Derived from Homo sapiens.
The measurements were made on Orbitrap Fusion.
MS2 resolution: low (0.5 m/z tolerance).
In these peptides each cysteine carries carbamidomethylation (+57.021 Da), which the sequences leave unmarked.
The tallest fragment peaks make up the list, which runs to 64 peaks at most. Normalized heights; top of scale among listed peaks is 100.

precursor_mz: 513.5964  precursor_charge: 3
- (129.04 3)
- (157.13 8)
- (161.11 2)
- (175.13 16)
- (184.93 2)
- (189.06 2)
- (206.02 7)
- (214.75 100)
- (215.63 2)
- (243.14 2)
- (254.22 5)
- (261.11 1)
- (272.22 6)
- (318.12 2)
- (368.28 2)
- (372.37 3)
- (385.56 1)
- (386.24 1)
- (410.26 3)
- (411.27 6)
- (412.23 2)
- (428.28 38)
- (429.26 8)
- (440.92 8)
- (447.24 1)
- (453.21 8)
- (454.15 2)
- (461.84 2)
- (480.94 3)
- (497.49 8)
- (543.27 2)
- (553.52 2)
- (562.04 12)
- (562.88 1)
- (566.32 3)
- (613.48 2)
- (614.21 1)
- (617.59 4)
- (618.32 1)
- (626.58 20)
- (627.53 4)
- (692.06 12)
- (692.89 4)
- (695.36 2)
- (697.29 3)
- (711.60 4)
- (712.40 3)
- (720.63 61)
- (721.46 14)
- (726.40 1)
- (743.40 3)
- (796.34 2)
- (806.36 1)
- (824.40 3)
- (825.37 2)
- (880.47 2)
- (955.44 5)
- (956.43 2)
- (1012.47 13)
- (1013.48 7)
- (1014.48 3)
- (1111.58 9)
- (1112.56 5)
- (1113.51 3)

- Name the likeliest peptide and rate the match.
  {"KKATHVM(ox)NSVS(ph)LK": 0.90}

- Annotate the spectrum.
  b4-H2O 411.27; b4-H2O isotope 412.23; y4-H3PO4 or y11³⁺ 428.28; b5 566.32; y8-H2O 955.44; y9-H3PO4 1012.47

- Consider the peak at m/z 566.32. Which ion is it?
  Ion b5 is the peak at m/z 566.32: the first 5 residues (KKATH), charge 1+.

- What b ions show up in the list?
  b5.